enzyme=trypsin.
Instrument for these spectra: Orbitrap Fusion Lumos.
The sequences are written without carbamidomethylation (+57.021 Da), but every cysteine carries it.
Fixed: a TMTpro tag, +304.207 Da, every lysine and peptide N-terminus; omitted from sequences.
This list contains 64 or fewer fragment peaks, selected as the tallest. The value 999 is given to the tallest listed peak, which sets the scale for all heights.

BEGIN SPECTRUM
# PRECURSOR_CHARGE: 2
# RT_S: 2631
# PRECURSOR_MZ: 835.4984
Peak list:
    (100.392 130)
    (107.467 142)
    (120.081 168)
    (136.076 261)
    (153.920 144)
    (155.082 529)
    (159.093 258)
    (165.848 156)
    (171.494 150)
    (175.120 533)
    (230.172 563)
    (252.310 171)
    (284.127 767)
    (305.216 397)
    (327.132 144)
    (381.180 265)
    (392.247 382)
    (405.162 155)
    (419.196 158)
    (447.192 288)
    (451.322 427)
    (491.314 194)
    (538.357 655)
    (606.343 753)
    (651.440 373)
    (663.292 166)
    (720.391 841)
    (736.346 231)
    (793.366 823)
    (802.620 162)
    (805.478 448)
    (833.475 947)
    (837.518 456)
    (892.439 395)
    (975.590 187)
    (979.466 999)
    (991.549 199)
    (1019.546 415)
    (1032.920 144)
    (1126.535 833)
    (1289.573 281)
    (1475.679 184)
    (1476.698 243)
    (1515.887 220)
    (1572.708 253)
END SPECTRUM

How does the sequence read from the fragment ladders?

Taking the precursor at m/z 835.4984 with its charge of 2+, we get a neutral mass of 1668.982 Da.

y series from the C-terminal end, starting value H2O + H+ (19.018):
y1 451.322: +432.304 = K(+304.21)
y2 538.357: +87.035 = S
y3 651.440: +113.083 = L/I
y4 837.518: +186.078 = W
Subtract the last y ion from the whole peptide (MH+): 832.47 = a gap of unknown composition

b series, read from the N-terminus, starting from a proton (1.007):
b1 392.247: +391.240 = S with the terminal +304.21
b2 491.314: +99.067 = V
b3 606.343: +115.029 = D
b4 720.391: +114.048 = N
b5 833.475: +113.084 = L/I
b6 1019.546: +186.071 = W
Gap between the last b ion and the whole peptide (MH+, less water): 632.43 = a gap of unknown composition

Matched to SVDNIWISK, 1668.970 Da calc. The steps do not tell L from I, so the letters chosen there are not shown by the ladders.

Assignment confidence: near certain
Peak assignments:
451.322 → y(1)+
538.357 → y(2)+
651.440 → y(3)+
837.518 → y(4)+
392.247 → b(1)+
491.314 → b(2)+
606.343 → b(3)+
720.391 → b(4)+
833.475 → b(5)+
1019.546 → b(6)+
805.478 → a(5)+
159.093 → imm(W)
305.216 → intact tag